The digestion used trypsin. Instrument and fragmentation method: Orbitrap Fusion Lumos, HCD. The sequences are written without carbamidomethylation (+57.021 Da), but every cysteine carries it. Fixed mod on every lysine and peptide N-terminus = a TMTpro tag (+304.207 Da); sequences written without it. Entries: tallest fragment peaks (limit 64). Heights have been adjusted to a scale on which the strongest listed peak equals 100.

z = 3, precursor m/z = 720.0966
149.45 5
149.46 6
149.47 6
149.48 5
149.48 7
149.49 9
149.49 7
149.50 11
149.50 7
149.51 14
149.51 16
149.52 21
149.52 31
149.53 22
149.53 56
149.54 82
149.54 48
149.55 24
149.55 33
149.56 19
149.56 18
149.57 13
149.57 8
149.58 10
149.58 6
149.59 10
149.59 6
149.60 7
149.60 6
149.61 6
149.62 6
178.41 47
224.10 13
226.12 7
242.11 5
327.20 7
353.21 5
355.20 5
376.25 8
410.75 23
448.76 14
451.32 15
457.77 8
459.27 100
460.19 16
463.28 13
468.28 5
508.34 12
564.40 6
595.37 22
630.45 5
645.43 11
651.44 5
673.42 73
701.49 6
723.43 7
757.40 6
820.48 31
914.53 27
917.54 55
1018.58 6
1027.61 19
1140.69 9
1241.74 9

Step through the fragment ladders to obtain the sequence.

The precursor is at m/z 720.0966, its charge is 3+, and its neutral mass is 2157.268 Da.

y series, C-terminal end first, starting from the mass of water plus a proton (19.018):
y1 451.32: +432.30 = K(+304.21)
y2 508.34: +57.02 = G
y3 595.37: +87.03 = S
y4 723.43: +128.06 = Q
y5 820.48: +97.05 = P
y6 917.54: +97.06 = P
y7 1018.58: +101.04 = T
From: last y ion; to: whole peptide (MH+); difference: 1139.70 = an unassigned stretch

b-ion ladder, read starting at the N-terminus, from a single proton (1.007):
b1 376.25: +375.24 = A with the terminal +304.21
b2 463.28: +87.03 = S
b4 673.42: +210.14 = a gap that may be L/I + P (this step gives no order)
b? 914.53: +241.11 = an unassigned stretch
b? 1027.61: +113.08 = L/I
b? 1140.69: +113.08 = L/I
b? 1241.74: +101.05 = T

That gives AS{210.14}{241.11}LLTPPQSGK; these steps do not settle the rest. Read L as L or I.

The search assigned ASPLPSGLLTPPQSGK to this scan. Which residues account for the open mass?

- PL: calculated 210.137, observed 210.14
- PSG: calculated 241.106, observed 241.11
Total: 2157.265 Da calculated, 2157.268 Da from the precursor.

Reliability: firm
Explained peaks:
ion	m/z
internal PSG-H2O	224.10
internal PSG	242.11
y4-H2O(2+)	353.21
internal LPSG	355.20
b1	376.25
y5(2+)	410.75
y1	451.32
y6(2+)	459.27
b2	463.28
internal PSGLL	468.28
y2	508.34
y3	595.37
a4	645.43
b4	673.42
y4	723.43
y5	820.48
b7	914.53
y6	917.54
y7	1018.58
b8	1027.61
b9	1140.69
b10	1241.74